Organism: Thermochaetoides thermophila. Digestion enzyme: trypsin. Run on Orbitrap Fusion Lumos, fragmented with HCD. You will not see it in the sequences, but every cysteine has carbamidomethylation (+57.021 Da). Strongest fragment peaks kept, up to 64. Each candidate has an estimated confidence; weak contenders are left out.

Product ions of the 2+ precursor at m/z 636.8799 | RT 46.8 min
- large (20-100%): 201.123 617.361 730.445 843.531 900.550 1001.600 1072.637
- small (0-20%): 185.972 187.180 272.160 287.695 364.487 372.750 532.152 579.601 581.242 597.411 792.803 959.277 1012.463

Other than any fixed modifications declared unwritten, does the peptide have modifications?
None to report.

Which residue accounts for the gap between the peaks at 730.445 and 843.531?
Here the gap is 113.086, a match for leucine or isoleucine (L/I) with its residue mass of 113.084.

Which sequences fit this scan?
TVATGLITRILD (0.99)

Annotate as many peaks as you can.
b2 = 201.12 | b3 = 272.16 | y5 = 617.36 | y6 = 730.45 | y7 = 843.53 | y8 = 900.55 | y9 = 1001.60 | y10 = 1072.64

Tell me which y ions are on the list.
y5, y6, y7, y8, y9 and y10.

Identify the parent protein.
Elongation factor Tu (CTHT_0065730, G0SGB5, Chaetomium thermophilum), residues 433 to 444.